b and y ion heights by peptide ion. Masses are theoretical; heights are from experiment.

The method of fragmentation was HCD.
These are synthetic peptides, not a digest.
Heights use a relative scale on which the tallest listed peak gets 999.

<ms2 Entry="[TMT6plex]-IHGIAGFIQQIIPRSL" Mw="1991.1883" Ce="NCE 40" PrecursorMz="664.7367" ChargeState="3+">
<mz>110.071 240.660 269.171 325.713 343.254 361.232 375.235 389.742 463.276 472.288 480.313 537.335 583.848 585.372 650.419 698.456 721.456 778.477 809.488 826.515 925.546 954.573 1038.630 1067.657 1271.747</mz>
<intensity>60 210 470 340 210 370 50 999 140 899 240 769 40 480 340 430 230 589 110 410 400 330 160 100 50</intensity>
<ann>"Imm-H" "b2++" "b3++" "b4++" "b1" "b5++" "y3" "b6++" "b7++" "y4" "b2" "b3" "b9++" "y5" "b4" "y6" "b5" "b6" "b13++" "y7" "b7" "y8" "b8" "y9" "y11"</ann>
</ms2>

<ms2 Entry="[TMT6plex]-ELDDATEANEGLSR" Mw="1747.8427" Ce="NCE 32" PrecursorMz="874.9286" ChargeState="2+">
<mz>175.119 359.213 432.257 472.297 587.324 675.342 702.351 746.379 773.388 874.436 875.422 976.469 1003.478 1047.506 1074.515 1162.533 1188.558 1277.560 1317.601 1374.622 1390.645 1574.738</mz>
<intensity>40 80 80 30 90 10 120 50 30 190 999 20 50 110 30 70 20 30 20 20 40 10</intensity>
<ann>"y1" "b1" "y4" "b2" "b3" "y6" "b4" "y7" "b5" "b6" "y8" "y9" "b7" "y10" "b8" "y11" "b9" "y12" "b10" "b11" "y13" "b13"</ann>
</ms2>

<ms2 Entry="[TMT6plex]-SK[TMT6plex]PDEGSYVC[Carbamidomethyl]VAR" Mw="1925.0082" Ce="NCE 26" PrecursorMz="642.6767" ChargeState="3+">
<mz>175.119 317.202 337.734 443.774 505.255 508.295 536.806 580.322 604.324 661.853 711.387 767.387 791.403 805.414 840.937 876.456 911.440 1040.483 1252.563</mz>
<intensity>120 20 170 999 20 150 30 80 20 90 90 20 100 40 80 110 80 350 70</intensity>
<ann>"y1" "b1" "b2++" "b4++" "y4" "b5++" "b6++" "b7++" "y5" "b8++" "b9++" "y6" "b10++" "y12++" "b11++" "b12++" "y8" "y9" "y11"</ann>
</ms2>

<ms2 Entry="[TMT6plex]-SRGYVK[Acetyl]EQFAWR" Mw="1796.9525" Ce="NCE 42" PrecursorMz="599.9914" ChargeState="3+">
<mz>175.119 237.155 265.666 317.202 347.198 361.198 396.732 432.235 481.785 530.325 546.306 579.304 610.335 683.869 693.388 707.362 719.388 741.386 792.457 812.428 836.405 962.562 1006.510 1091.605 1105.579 1219.663 1268.642 1325.664</mz>
<intensity>999 110 90 60 40 210 90 220 330 40 509 320 809 180 70 300 70 20 350 60 300 50 170 120 50 50 20 60</intensity>
<ann>"y1" "b2++" "b3++" "b1" "b4++" "y2" "b5++" "y3" "b6++" "b3" "b7++" "y4" "b8++" "b9++" "b4" "y5" "b10++" "y11++" "b5" "b11++" "y6" "b6" "y7" "b7" "y8" "b8" "y9" "y10"</ann>
</ms2>